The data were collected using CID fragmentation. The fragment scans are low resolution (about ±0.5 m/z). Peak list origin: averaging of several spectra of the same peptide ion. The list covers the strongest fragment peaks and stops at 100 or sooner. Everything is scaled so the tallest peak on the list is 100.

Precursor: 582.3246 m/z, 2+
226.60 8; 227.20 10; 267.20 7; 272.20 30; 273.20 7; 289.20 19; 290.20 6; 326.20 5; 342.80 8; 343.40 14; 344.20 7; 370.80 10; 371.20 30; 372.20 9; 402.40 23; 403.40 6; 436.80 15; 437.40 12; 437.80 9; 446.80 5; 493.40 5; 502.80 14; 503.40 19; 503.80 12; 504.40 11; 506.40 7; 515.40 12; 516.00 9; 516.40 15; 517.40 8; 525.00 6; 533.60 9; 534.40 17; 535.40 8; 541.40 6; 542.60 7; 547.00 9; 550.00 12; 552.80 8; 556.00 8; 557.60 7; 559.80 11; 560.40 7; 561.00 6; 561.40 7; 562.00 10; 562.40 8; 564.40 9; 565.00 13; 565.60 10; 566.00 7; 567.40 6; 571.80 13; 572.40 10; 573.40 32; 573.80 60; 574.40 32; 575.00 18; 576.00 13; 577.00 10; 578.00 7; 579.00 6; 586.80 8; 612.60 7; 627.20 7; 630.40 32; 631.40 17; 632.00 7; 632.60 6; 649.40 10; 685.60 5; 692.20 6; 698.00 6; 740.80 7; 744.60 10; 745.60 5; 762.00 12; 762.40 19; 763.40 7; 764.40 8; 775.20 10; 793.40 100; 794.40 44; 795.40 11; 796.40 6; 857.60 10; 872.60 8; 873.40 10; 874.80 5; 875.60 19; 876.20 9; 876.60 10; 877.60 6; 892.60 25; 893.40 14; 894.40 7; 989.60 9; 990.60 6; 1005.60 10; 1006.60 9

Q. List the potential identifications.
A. SALVYDIINR
Probability: 99%

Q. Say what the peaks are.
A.
| m/z | ion |
|---|---|
| 289.20 | y2 |
| 402.40 | y3 |
| 515.40 | y4 |
| 630.40 | y5 |
| 793.40 | y6 |
| 892.60 | y7 |
| 446.80 | y7++ |
| 1005.60 | y8 |
| 503.40 | y8++ |
| 272.20 | b3 |
| 371.20 | b4 |
| 534.40 | b5 |
| 649.40 | b6 |
| 762.40 | b7 |
| 875.60 | b8 |
| 989.60 | b9 |
| 516.40 | b5-H2O |
| 857.60 | b8-H2O |
| 573.40 | precursor-H2O++ |
| 372.20 | b4 iso1 |
| 403.40 | y3 iso1 |
| 535.40 | b5 iso1 |
| 763.40 | b7 iso1 |
| 794.40 | y6 iso1 |
| 893.40 | y7 iso1 |
| 990.60 | b9 iso1 |

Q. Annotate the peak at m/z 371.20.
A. m/z 371.20 is b4: the first 4 residues (SALV), charge 1+.

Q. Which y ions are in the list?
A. y2, y3, y4, y5, y6, y7 and y8.

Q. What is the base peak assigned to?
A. What appears at m/z 793.40 is y6, namely the last 6 residues (YDIINR), charge 1+.

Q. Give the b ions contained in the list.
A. b3, b4, b5, b6, b7, b8 and b9.